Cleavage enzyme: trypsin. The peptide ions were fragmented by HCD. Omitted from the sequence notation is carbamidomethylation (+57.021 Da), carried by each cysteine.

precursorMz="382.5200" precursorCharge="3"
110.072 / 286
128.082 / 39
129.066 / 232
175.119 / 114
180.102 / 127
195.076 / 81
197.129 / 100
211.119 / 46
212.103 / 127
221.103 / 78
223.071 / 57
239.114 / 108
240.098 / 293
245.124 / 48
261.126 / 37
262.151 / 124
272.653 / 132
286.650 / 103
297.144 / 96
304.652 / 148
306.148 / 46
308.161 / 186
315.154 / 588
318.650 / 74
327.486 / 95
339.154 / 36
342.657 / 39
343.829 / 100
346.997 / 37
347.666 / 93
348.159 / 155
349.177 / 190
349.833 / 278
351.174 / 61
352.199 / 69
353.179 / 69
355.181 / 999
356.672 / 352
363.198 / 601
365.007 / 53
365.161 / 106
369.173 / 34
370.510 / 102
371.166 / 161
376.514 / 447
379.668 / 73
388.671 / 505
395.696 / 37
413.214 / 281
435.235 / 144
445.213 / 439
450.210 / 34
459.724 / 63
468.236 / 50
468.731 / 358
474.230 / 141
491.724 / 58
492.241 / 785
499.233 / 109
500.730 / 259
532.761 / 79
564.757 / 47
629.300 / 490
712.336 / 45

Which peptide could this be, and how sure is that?
1. QQLM[+15.9949]HETSR - 0.90

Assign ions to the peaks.
- 175.119: y(1)
- 262.151: y(2)
- 363.198: y(3)
- 492.241: y(4)
- 629.300: y(5)
- 315.154: y(5)++
- 388.671: y(6)++
- 445.213: y(7)++
- 297.144: y(7)+++
- 245.124: y(2)-NH3
- 474.230: y(4)-H2O
- 306.148: y(5)-H2O++
- 712.336: y(6)-CH4SO
- 356.672: y(6)-CH4SO++
- 379.668: y(6)-H2O++
- 413.214: y(7)-CH4SO++
- 500.730: y(8)-NH3++
- 239.114: b(2)-H2O
- 240.098: b(2)-NH3
- 352.199: b(3)-H2O
- 353.179: b(3)-NH3
- 499.233: b(4)-H2O
- 318.650: b(5)-H2O++
- 376.514: p-H2O+++
- 261.126: int LM[+15.9949]
- 110.072: immonium H